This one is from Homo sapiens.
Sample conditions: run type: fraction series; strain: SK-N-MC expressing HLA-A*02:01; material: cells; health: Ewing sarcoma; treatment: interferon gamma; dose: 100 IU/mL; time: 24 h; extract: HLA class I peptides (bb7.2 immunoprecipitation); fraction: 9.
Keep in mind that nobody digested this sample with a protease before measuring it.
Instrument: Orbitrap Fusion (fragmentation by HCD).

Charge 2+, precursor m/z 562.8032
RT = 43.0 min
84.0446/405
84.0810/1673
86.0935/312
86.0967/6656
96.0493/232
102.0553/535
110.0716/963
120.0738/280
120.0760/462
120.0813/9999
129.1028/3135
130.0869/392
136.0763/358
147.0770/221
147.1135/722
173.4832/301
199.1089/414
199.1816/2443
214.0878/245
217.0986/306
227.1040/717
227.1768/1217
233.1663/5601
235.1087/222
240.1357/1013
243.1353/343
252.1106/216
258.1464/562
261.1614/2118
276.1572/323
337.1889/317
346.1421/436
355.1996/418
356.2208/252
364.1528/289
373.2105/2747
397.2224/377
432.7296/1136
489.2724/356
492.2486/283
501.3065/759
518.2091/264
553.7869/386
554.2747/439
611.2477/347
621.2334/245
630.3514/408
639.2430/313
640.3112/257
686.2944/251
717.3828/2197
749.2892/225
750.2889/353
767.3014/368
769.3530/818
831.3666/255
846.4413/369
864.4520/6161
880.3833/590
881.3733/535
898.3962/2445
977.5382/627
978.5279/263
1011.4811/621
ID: FLFSEKPEK
Chance of being right: 0.99
Modified residues: none | Formula: C54H81N11O15 | Monoisotopic mass: 1123.5914 Da | Precursor mass error: +0.4 ppm | Matched intensity: 73% | Organism: Homo sapiens | Precursor neutral mass: 1123.592 Da | Order not shown by the fragments: none
Labelled peaks: immonium E-18 84.04, immonium K-17 84.08, immonium L/I 86.10, immonium E 102.06, immonium F 120.08, y1-18 129.10, y1-17 130.09, y1 147.11, int(PE-28) 199.11, int(FS-18) 217.10, int(PE) 227.10, a2 233.17, int(FS) 235.11, y2-18 258.15, b2 261.16, y2 276.16, int(FSE-18) 346.14, y3-18 355.20, int(FSE) 364.15, y3 373.21, y7^2 432.73, y8^2 489.27, int(FSEK) 492.25, y4 501.31, y5 630.35, y6 717.38, y7-18 846.44, y7 864.45, y8 977.54
Looks chimeric with: LLEEENHQL (2+), giving b2 227.18, b3 356.22, y3 397.22, y5 640.31, y6 769.35, y7 898.40, y8 1011.48